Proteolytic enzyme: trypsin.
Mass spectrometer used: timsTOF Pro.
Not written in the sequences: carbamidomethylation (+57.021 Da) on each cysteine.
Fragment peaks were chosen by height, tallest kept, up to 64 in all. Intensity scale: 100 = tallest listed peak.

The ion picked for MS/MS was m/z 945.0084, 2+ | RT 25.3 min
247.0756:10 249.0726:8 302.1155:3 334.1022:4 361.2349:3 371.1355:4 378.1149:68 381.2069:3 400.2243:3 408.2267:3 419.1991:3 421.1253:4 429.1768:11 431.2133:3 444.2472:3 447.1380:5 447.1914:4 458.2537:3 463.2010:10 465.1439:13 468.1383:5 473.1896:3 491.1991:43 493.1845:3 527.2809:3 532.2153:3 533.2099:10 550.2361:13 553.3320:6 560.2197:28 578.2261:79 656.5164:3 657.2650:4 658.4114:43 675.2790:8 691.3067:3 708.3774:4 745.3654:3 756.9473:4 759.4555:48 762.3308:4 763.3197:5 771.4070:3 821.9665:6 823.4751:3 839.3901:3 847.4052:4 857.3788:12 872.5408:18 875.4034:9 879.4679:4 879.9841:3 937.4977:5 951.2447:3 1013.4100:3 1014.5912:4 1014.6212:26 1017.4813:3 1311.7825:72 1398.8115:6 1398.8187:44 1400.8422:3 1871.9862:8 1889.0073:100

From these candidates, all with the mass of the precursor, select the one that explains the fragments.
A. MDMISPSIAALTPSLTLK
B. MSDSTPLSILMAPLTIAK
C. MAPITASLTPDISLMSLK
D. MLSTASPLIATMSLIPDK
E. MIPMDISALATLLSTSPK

Choose A, MDMISPSIAALTPSLTLK. Matched b and y ion counts: 15 for A, 1 for B, 0 for C, 0 for D and 0 for E.

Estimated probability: 0.99
Interpreted peaks: {"b2": 247.08, "b3": 378.11, "int DMIS": 447.19, "a4": 463.20, "b4-H2O": 473.19, "b4": 491.20, "a5": 550.24, "int PSIAAL": 553.33, "b5-H2O": 560.22, "b5": 578.23, "b6-H2O": 657.27, "y6": 658.41, "b6": 675.28, "y7": 759.46, "b7": 762.33, "y16++": 821.97, "a8": 847.41, "b8-H2O": 857.38, "y8": 872.54, "b8": 875.40, "y10": 1014.62, "b10": 1017.48, "y13": 1311.78, "y14": 1398.82, "parent": 1889.01}